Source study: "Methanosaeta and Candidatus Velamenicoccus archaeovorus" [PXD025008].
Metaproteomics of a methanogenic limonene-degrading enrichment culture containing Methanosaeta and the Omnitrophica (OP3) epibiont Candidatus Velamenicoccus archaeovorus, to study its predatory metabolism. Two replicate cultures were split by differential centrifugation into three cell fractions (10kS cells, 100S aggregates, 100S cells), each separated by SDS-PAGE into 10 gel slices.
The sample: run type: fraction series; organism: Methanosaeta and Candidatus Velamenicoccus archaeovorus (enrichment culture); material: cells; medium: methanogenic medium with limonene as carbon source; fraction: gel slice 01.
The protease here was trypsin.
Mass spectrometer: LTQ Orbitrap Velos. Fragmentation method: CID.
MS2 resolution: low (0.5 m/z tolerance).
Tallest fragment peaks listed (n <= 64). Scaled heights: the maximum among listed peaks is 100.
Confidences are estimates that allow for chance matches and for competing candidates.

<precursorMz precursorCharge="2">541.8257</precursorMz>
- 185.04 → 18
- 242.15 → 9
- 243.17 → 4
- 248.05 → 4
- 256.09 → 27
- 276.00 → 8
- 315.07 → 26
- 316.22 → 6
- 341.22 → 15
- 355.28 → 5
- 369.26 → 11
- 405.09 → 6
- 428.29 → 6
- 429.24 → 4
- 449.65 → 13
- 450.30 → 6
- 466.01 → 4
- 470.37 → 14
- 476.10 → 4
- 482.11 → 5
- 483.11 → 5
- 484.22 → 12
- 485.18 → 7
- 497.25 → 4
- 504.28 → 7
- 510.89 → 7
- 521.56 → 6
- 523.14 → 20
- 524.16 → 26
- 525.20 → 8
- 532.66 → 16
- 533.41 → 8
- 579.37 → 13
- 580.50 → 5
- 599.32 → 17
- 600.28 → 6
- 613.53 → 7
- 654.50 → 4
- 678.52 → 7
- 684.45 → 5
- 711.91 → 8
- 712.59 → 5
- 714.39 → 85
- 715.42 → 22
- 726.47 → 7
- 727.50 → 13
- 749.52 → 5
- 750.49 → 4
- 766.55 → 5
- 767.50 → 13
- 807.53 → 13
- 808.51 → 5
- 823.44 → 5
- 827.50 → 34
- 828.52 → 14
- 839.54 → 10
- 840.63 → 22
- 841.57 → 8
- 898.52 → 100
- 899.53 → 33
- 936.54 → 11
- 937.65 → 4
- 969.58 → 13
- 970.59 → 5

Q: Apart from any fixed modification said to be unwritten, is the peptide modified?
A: No, none to report.

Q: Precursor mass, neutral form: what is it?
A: Result 1081.637 Da; calc: (m/z − 1.00728) × 2.

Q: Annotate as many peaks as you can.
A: 470.37 -> y4; 599.32 -> y5 +E; 714.39 -> y6 +D; 827.50 -> y7 +L; 898.52 -> y8 +A; 969.58 -> y9 +A; 185.04 -> b2 +IA; 256.09 -> b3 +A; 369.26 -> b4 +L; 484.22 -> b5 +D; 823.44 -> b8 +EPL; 936.54 -> b9 +L; 242.15 -> y2-18; 355.28 -> y3-18; 341.22 -> a4; 532.66 -> parent-18(2+); 600.28 -> y5 13C; 715.42 -> y6 13C; 828.52 -> y7 13C; 899.53 -> y8 13C; 937.65 -> b9 13C; 970.59 -> y9 13C

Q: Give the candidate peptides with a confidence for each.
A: IAALDEPLLK
Conf.: 0.99

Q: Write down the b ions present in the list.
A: b2, b3, b4, b5, b8 and b9.

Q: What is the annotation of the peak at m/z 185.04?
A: At m/z 185.04 the ion is b2, which denotes the first 2 residues (IA), charge 1+.

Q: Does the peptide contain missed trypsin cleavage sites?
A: No, none.

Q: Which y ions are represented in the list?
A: y4, y5, y6, y7, y8 and y9.